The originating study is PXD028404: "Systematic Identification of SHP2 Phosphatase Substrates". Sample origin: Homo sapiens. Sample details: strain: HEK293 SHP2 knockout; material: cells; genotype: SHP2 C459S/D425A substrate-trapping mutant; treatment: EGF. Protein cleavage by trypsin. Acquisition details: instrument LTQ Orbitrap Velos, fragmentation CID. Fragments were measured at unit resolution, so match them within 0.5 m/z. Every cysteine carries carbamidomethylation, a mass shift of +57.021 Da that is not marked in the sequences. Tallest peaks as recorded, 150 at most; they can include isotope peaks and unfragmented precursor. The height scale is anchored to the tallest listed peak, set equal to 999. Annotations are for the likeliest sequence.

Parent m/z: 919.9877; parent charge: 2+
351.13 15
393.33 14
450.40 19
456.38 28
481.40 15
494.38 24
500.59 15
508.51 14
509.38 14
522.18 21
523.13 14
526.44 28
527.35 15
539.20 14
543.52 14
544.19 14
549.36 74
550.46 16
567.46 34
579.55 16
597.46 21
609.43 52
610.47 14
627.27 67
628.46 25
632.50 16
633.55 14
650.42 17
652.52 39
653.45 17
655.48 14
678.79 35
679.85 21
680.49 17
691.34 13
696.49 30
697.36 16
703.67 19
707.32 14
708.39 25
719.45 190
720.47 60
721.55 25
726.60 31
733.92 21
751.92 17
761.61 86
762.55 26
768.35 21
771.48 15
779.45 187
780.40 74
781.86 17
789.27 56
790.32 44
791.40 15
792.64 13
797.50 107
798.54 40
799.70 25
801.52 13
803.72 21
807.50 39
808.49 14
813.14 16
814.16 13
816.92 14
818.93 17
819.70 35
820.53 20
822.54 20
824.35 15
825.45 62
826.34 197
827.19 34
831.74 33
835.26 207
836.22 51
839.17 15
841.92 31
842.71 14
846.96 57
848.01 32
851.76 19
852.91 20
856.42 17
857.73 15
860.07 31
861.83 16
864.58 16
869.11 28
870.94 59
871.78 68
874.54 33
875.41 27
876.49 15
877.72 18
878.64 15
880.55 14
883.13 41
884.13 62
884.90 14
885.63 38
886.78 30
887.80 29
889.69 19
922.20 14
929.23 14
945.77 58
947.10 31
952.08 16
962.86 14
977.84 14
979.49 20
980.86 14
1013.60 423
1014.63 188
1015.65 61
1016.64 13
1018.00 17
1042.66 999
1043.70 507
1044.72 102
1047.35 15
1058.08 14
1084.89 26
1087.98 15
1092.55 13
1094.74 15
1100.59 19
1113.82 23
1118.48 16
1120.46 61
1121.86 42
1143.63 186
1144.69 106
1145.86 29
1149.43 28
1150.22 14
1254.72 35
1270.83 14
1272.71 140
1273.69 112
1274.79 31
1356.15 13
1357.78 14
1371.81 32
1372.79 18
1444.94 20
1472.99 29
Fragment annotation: 1042.66 = y10, 1043.70 = y10 iso1, 835.26 = y16++, 719.45 = y7, 779.45 = b8-H2O, 1143.63 = y11, 1272.71 = y12, 1273.69 = y12 iso1, 797.50 = b8, 1144.69 = y11 iso1, 549.36 = b6-H2O, 780.40 = b8-H2O iso1, 720.47 = y7 iso1, 798.54 = b8 iso1, 1254.72 = y12-H2O, 567.46 = b6, 1371.81 = y13, 696.49 = b7, 494.38 = y4, 1372.79 = y13 iso1, 697.36 = b7 iso1, 550.46 = b6-H2O iso1
Peptide candidates: {"VAPVTVETPPEPGATAFR": "confident, 99%"}
Modifications: none
Error: +1.9 ppm
Protein match: Docking protein 1 (DOK1, Q99704)
Residues: 73-90
Taxon: Homo sapiens
Specificity: one end was not made by the enzyme
Residues whose order the peaks leave open: V1-A2, P3-T5, P9-E11, P12-A14, T15-R18